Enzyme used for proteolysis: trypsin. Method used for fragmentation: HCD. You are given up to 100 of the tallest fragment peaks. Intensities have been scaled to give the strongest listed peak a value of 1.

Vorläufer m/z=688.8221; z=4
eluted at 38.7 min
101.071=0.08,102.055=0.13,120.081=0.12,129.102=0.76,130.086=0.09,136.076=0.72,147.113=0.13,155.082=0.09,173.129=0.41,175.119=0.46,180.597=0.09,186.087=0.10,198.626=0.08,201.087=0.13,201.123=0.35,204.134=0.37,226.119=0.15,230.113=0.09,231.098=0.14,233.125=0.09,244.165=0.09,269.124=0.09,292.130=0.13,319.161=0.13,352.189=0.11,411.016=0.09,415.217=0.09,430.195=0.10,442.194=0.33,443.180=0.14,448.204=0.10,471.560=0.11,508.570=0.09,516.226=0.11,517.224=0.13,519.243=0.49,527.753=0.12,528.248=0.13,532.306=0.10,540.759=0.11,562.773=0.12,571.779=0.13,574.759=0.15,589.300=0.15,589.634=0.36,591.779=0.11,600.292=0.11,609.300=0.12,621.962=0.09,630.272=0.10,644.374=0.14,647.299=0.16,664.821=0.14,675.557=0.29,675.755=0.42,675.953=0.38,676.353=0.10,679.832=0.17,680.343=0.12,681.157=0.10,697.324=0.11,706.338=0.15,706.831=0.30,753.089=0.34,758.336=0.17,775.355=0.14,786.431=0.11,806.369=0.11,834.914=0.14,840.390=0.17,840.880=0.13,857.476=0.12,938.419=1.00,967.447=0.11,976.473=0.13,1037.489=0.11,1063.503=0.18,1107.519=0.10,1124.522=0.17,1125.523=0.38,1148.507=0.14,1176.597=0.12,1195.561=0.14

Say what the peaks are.
147.113,y1 +K
204.134,y2 +G
319.161,y3 +D
448.204,y4 +E
519.243,y5 +A
647.299,y6 +Q
775.355,y7 +Q
938.419,y8 +Y
1037.489,y9 +V
1124.522,y10 +S
1195.561,y11 +A
571.779,b10++
600.292,b11++ +G
129.102,y1-H2O
130.086,y1-NH3
430.195,y4-H2O
630.272,y6-NH3
758.336,y7-NH3
442.194,b4-H2O
443.180,b4-NH3
967.447,b8-NH3
1125.523,b10-NH3
591.779,b11-NH3++
806.369,b15-NH3++
101.071,a1
102.055,immonium E
136.076,immonium Y

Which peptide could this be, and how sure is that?
QHGHPQWLSAGQTEASVYQQAEDGK 99%